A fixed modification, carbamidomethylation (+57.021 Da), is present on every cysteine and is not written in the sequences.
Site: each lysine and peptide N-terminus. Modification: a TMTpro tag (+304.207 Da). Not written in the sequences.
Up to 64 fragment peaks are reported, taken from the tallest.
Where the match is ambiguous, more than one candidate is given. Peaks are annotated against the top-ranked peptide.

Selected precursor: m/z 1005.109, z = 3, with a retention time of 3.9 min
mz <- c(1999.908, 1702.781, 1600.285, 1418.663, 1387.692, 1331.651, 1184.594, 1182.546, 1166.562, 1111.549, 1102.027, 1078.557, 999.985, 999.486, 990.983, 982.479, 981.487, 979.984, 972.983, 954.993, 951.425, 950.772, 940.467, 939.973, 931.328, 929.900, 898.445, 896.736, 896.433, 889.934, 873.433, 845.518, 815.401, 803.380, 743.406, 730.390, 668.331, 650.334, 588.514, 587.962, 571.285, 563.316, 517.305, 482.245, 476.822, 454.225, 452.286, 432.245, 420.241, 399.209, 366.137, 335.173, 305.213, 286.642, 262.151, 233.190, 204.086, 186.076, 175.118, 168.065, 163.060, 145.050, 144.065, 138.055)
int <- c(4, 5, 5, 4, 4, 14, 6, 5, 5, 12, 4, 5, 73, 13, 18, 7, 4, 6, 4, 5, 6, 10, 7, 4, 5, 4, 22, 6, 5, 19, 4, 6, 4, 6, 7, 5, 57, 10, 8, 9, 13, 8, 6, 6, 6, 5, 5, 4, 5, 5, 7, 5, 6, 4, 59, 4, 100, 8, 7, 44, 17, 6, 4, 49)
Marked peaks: 175.118 -> y(1) +R; 262.151 -> y(2) +S; 571.285 -> y(5) +PPD; 668.331 -> y(6) +P; 815.401 -> y(7) +F; 452.286 -> b(1) +F; 981.487 -> b(6); 650.334 -> y(6)-H2O; 563.316 -> b(2)-H2O; 1111.549 -> b(7)-NH3; 138.055 -> HexNAc fragment; 144.065 -> HexNAc fragment; 168.065 -> HexNAc-2H2O; 186.076 -> HexNAc-H2O; 204.086 -> HexNAc; 366.137 -> HexHexNAc; 896.736 -> Y5^3; 898.445 -> Y0^2; 999.985 -> Y1^2; 1182.546 -> Y3^2; 305.213 -> whole tag
Leading candidate: FEN(HexNAc2Hex5)QTGFPPPDSR at M+1
Est. probability: 90%
Modifications: an N-glycan of composition HexNAc2Hex5 on N3
Chemical formula: C120[13C]7H195N21[15N]2O60
From protein: Versican core protein (VCAN, P13611)
Position in protein: 328-340
Observed mass: 3012.305 Da (M+1 peak)
Stretches of unproven order: E2-G6, P9-D11

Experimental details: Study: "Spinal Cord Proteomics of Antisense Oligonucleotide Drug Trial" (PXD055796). Sample source (organism): Homo sapiens. Recorded for this sample: run type: fraction series; material: spinal cord tissue; extract: high-pH reversed-phase peptide fraction; fraction: 56. Proteins were cut into peptides with trypsin. MS/MS on Orbitrap Astral, fragmentation by HCD.